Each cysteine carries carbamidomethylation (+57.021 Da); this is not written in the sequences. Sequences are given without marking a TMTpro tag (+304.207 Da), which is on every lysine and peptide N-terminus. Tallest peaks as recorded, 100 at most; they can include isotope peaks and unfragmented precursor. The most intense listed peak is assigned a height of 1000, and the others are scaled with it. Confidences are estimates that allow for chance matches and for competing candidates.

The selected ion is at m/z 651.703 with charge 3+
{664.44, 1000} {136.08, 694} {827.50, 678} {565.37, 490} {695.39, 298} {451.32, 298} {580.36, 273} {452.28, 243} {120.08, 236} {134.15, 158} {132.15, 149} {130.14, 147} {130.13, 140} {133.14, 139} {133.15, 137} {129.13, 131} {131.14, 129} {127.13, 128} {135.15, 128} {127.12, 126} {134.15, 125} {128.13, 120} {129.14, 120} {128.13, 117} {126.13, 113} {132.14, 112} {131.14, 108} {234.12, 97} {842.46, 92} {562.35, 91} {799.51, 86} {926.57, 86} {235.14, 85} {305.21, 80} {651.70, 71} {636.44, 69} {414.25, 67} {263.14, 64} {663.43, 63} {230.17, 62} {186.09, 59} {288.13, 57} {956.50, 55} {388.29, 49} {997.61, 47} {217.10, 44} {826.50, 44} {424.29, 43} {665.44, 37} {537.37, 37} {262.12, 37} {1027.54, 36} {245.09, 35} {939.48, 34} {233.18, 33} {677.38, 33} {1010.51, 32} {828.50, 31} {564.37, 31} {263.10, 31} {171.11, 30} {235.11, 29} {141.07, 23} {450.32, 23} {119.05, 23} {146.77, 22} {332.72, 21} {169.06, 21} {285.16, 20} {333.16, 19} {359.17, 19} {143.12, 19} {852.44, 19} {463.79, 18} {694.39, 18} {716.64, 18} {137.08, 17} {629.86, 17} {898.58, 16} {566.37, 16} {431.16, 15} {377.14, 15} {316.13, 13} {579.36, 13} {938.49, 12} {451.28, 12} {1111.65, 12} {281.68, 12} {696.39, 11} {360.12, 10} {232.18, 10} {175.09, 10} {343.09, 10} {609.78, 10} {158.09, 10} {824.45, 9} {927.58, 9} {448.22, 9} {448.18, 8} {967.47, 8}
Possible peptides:
  FLVYVANFDEK (99%)
Modified residues: only the fixed ones | Formula: C81[13C]14H143N15[15N]4O24 | Bond coverage: 10 of 10 | From protein: Rab GDP dissociation inhibitor beta (GDI2, P50395) | Residues: 143-153 | Measured neutral mass: 1952.087 Da | Residues the ladder does not order: none
Peak identities: 451.32 -> y1, 580.36 -> y2, 695.39 -> y3, 842.46 -> y4, 956.50 -> y5, 1027.54 -> y6, 452.28 -> b1, 565.37 -> b2, 664.44 -> b3, 827.50 -> b4, 926.57 -> b5, 997.61 -> b6, 1111.65 -> b7, 562.35 -> y2-H2O, 281.68 -> y2-H2O++, 677.38 -> y3-H2O, 824.45 -> y4-H2O, 938.49 -> y5-H2O, 939.48 -> y5-NH3, 1010.51 -> y6-NH3, 424.29 -> a1, 537.37 -> a2, 636.44 -> a3, 799.51 -> a4, 898.58 -> a5, 651.70 -> p+++, 143.12 -> internal VA-CO, 158.09 -> internal AN-CO, 171.11 -> internal VA, 186.09 -> internal AN, 234.12 -> internal NF-CO, 235.11 -> internal FD-CO, 235.14 -> internal VY-CO, 262.12 -> internal NF, 263.10 -> internal FD, 263.14 -> internal VY, 285.16 -> internal VAN, 333.16 -> internal ANF, 377.14 -> internal NFD, 448.18 -> internal ANFD, 448.22 -> internal YVAN, 120.08 -> F immonium, 136.08 -> Y immonium, 305.21 -> intact tag, 126.13 -> tag reporter, 127.12 -> tag reporter, 127.13 -> tag reporter, 128.13 -> tag reporter, 128.13 -> tag reporter, 129.13 -> tag reporter, 129.14 -> tag reporter, 130.13 -> tag reporter, 130.14 -> tag reporter, 131.14 -> tag reporter, 131.14 -> tag reporter, 132.14 -> tag reporter, 132.15 -> tag reporter, 133.14 -> tag reporter, 133.15 -> tag reporter, 134.15 -> tag reporter, 134.15 -> tag reporter, 135.15 -> tag reporter, 137.08 -> Y immonium isotope, 566.37 -> b2 isotope, 665.44 -> b3 isotope, 696.39 -> y3 isotope, 828.50 -> b4 isotope, 927.58 -> b5 isotope

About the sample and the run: The sample was obtained from Homo sapiens. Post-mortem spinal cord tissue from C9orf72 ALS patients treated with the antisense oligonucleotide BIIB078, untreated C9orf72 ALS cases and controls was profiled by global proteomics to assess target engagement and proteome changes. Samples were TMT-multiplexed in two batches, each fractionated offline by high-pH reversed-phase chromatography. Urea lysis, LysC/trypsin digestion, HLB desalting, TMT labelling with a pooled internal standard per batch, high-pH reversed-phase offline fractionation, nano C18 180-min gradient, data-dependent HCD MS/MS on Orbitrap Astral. Cleaved with trypsin. Which instrument and fragmentation? Orbitrap Astral and HCD.